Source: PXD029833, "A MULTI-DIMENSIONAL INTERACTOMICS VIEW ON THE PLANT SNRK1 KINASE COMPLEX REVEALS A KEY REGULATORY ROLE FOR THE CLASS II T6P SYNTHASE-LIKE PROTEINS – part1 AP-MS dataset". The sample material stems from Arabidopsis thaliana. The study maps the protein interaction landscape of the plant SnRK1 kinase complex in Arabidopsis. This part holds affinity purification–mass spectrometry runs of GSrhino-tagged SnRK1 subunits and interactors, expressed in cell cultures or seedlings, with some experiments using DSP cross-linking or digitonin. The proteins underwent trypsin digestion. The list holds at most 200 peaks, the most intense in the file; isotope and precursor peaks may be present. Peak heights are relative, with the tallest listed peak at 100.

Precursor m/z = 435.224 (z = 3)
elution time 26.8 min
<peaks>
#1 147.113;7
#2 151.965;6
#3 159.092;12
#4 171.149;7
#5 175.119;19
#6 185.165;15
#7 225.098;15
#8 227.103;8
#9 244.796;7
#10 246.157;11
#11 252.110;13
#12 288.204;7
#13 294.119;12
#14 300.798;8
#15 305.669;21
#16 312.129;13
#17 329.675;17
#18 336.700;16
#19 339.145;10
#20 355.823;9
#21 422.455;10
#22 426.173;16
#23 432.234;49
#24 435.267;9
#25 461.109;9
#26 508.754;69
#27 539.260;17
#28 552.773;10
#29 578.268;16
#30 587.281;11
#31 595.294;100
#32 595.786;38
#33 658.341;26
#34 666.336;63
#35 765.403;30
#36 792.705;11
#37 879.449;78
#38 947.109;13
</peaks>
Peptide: ISSHNVAYWAR
Estimated probability: 0.99
Mods: none | Chemical formula: C59H86N18O16 | Monoisotopic mass: 1302.6469 Da | Neutral mass: 1302.650 Da | Peptide ends: one end was not made by the enzyme
Marked peaks: 595.294 = y4+, 879.449 = y7+, 508.754 = y8++, 666.336 = y5+, 432.234 = y3+, 595.786 = y10++, 765.403 = y6+, 175.119 = y1+, 539.260 = b5+, 578.268 = y4-NH3+, 426.173 = internal-SSHN, 225.098 = internal-SH, 312.129 = internal-SSH, 252.110 = internal-HN, 159.092 = immonium W, 294.119 = internal-SSH-H2O, 246.157 = y2+, 587.281 = y10-NH3++